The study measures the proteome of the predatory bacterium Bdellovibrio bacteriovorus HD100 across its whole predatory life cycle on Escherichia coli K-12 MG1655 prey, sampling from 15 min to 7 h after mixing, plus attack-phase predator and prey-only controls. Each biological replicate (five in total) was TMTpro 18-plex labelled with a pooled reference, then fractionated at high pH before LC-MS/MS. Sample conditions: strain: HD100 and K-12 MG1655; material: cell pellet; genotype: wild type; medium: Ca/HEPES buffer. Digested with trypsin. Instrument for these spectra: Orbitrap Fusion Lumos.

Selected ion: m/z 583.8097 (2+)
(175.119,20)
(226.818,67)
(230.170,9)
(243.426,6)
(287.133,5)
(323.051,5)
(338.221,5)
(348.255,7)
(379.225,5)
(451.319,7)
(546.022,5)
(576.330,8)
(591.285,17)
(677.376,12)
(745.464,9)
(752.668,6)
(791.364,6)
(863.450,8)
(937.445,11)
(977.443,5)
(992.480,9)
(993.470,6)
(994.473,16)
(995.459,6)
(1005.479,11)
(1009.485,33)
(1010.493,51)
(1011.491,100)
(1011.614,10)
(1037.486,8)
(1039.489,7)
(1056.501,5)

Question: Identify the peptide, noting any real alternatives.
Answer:
- (+304.21)-AAETWER | very likely

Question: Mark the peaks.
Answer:
y_1	175.119
y_4	591.285
b_4	677.376
b_3	576.330
b_5	863.450
a_1	348.255
y_6	791.364
y_2-NH3	287.133